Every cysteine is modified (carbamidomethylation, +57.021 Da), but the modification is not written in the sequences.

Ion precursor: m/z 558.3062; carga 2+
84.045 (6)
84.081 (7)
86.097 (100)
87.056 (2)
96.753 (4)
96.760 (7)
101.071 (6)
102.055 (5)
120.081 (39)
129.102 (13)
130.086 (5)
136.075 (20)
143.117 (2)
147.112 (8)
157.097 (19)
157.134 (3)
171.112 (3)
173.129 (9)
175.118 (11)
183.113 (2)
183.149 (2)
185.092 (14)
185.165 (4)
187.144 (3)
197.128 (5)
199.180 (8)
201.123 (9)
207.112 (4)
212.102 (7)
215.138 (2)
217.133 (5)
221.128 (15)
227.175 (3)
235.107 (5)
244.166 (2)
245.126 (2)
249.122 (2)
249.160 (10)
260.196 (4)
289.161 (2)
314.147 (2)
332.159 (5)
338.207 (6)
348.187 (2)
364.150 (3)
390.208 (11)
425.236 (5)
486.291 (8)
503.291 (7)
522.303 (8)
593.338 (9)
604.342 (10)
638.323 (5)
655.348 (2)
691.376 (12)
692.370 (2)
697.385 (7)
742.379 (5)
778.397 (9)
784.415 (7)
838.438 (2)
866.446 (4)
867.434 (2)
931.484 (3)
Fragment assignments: y(1) +R (175.12), y(2) +N (289.16), y(3) +T (390.21), y(4) +L (503.29), y(5) +T (604.34), y(6) +S (691.38), y(7) +S (778.40), b(3) +[-17.0265]-QIL (338.21), b(4) +S (425.24), b(2)-H2O (207.11), a(1) (84.05), a(2) (197.13), imm. L/I (86.10), imm. N (87.06), imm. Q (101.07)
Assignment: [-17.0265]-QILSSTLTNR (99%)
Modified residues: cyclisation to pyroglutamate on the N-terminus
Elemental formula: C47H82N14O17
Precursor error: -0.3 ppm
Residues the ladder does not order: Q1-L3

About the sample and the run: The biological source of the sample is Trichoplax sp. H2. Recorded for this sample: material: whole animals. Proteins were digested with trypsin. Recorded with HCD fragmentation (instrument: Q Exactive).